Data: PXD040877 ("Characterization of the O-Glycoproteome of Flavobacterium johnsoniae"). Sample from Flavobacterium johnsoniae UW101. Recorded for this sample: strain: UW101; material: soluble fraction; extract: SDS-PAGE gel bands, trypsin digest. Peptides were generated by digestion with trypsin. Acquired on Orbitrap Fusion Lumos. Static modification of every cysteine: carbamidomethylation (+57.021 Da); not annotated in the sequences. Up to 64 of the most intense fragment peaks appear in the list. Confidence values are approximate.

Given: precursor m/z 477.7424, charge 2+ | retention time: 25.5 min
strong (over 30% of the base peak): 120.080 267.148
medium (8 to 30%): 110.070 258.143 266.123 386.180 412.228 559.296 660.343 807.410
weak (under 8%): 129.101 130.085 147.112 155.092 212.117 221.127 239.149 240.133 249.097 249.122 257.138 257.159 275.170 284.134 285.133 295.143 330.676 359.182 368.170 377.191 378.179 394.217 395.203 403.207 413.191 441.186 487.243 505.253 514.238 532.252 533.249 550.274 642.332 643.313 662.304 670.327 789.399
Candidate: FFTFHQK
Probability correct: 0.99
Monoisotopic mass: 953.4759 Da
Precursor error: -6.0 ppm
Intensity explained: 92%
Cleavages seen: 6 of 6
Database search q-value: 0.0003
Protein: Riboflavin biosynthesis protein RibD (Fjoh_0001, A5FP24)
Position in protein: 141-147
Species: Flavobacterium johnsoniae
Assignments: immonium F = 120.08 | a2 = 267.15 | y5 = 660.34 | y3 = 412.23 | internal TFH = 386.18 | y6 = 807.41 | internal HQ = 266.12 | immonium H = 110.07 | y4 = 559.30 | y2-NH3 = 258.14 | y2 = 275.17 | internal TFHQ = 514.24 | y2-H2O = 257.16 | b2 = 295.14 | internal FH = 285.13 | internal FTFH = 533.25 | internal TFH-H2O = 368.17 | internal FHQ = 413.19 | y6-H2O = 789.40 | y5-NH3 = 643.31 | internal FT-CO = 221.13 | y1-H2O = 129.10 | y3-NH3 = 395.20 | y1 = 147.11 | internal FT = 249.12 | b3-H2O = 378.18 | y3-H2O = 394.22 | y1-NH3 = 130.09 | y5-H2O = 642.33 | y5²⁺ = 330.68 | b5-H2O = 662.30 | internal FH-CO = 257.14